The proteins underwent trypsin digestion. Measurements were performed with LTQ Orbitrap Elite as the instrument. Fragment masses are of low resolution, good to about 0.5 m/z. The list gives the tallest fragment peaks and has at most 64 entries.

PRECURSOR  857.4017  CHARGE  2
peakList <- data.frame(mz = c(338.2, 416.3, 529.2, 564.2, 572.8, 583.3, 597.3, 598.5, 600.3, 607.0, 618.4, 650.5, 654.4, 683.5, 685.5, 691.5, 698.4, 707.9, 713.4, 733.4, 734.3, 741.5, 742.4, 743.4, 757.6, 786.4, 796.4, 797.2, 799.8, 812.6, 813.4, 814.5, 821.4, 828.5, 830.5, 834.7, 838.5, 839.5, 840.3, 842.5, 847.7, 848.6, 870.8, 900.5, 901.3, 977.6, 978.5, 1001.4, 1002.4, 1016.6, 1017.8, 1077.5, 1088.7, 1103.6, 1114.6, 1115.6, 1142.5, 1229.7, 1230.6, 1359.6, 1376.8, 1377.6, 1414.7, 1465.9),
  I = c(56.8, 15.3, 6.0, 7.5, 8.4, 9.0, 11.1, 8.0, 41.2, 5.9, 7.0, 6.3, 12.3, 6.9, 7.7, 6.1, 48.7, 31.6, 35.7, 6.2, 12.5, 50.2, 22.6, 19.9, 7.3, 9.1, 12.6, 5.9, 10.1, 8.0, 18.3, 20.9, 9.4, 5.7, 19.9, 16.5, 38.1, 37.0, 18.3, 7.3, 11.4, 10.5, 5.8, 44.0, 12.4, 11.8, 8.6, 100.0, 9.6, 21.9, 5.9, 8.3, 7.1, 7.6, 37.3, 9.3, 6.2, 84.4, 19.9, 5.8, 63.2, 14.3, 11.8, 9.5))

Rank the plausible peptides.
DLAK[Carbamidomethyl]DITSDTSGDYR
ID confidence: 0.85

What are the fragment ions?
1001.4,y9
1229.7,y11
1376.8,b13
338.2,y2
698.4,y6
900.5,y8
600.3,b5
1114.6,y10
713.4,b6
707.9,y12^2+
1016.6,b9
814.5,b7
1230.6,y11 isotope
813.4,y7
1377.6,b13 isotope
796.4,y7-17
901.3,y8 isotope
1414.7,y12
597.3,y5
1002.4,y9 isotope
1115.6,y10 isotope
583.3,b5-17
685.5,a6
797.2,y7-17 isotope
1359.6,b13-17

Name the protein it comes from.
Annexin (A0A8C0Q5K3), residues 185 to 199; it is shared, with other genes numbering 1.